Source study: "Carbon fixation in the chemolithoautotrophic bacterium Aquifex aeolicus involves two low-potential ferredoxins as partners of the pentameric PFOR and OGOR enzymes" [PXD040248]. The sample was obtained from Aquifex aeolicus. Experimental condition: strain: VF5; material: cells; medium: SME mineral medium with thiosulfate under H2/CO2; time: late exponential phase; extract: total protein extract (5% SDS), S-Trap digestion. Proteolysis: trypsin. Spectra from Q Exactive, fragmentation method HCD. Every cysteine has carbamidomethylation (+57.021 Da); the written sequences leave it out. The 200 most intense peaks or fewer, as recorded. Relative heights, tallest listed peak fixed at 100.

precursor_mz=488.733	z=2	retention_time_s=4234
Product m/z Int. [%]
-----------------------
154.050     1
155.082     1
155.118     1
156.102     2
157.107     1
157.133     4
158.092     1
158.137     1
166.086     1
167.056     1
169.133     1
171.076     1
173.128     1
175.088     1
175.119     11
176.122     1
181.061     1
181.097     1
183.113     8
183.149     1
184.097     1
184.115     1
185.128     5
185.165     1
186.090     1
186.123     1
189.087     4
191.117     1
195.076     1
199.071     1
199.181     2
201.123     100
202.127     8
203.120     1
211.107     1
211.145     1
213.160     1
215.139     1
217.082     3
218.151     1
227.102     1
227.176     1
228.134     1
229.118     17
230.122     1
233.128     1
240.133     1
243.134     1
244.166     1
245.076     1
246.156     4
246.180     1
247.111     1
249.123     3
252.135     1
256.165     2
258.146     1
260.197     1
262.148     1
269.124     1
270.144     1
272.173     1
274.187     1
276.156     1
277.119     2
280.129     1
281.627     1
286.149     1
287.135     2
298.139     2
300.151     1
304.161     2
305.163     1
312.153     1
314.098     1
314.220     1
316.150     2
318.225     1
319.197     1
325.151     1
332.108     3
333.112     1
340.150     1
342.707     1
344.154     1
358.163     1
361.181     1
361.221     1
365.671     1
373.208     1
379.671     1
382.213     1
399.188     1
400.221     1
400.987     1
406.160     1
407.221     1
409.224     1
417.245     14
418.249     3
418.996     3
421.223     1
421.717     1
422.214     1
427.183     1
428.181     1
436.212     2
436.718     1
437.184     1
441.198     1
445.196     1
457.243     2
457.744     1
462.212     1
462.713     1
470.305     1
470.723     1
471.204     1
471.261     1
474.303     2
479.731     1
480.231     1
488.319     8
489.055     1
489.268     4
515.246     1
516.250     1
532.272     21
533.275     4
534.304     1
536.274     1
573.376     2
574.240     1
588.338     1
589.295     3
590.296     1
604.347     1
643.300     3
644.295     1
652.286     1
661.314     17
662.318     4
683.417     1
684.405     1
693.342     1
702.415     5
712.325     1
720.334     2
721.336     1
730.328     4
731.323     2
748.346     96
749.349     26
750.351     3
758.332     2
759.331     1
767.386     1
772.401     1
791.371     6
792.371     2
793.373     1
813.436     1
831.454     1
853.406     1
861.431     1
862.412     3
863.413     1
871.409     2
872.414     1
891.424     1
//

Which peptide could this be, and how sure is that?
DLSEDLER (99%)

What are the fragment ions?
157.107 y_1-H2O
158.092 y_1-NH3
175.119 y_1
176.122 y_1 isotope
189.087 internal SE-CO
199.071 internal SE-H2O
201.123 a_2
202.127 a_2 isotope
211.107 b_2-H2O
215.139 internal LE-CO
217.082 internal SE
229.118 b_2
230.122 b_2 isotope
243.134 internal LE
245.076 internal ED
286.149 y_2-H2O
287.135 y_2-NH3
298.139 b_3-H2O
304.161 y_2
305.163 y_2 isotope
314.098 internal SED-H2O
316.150 b_3
332.108 internal SED
333.112 internal SED isotope
340.150 internal EDL-H2O
358.163 internal EDL
365.671 y_6-H2O^2
400.221 y_3-NH3
417.245 y_3
418.249 y_3 isotope
427.183 b_4-H2O
445.196 b_4
479.731 precursor-H2O^2
480.231 precursor-H2O^2 isotope
515.246 y_4-NH3
516.250 y_4-NH3 isotope
532.272 y_4
533.275 y_4 isotope
643.300 y_5-H2O
661.314 y_5
662.318 y_5 isotope
748.346 y_6
749.349 y_6 isotope
750.351 y_6 2nd isotope
861.431 y_7

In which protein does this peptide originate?
1,4-dihydroxy-6-naphtoate synthase (mqnD, O66654), residues 221 to 228.

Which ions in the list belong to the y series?
y1, y2, y3, y4, y5, y6 and y7.

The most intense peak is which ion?
The peak at m/z 201.123 is a_2: the first 2 residues (DL), charge 1+, minus CO.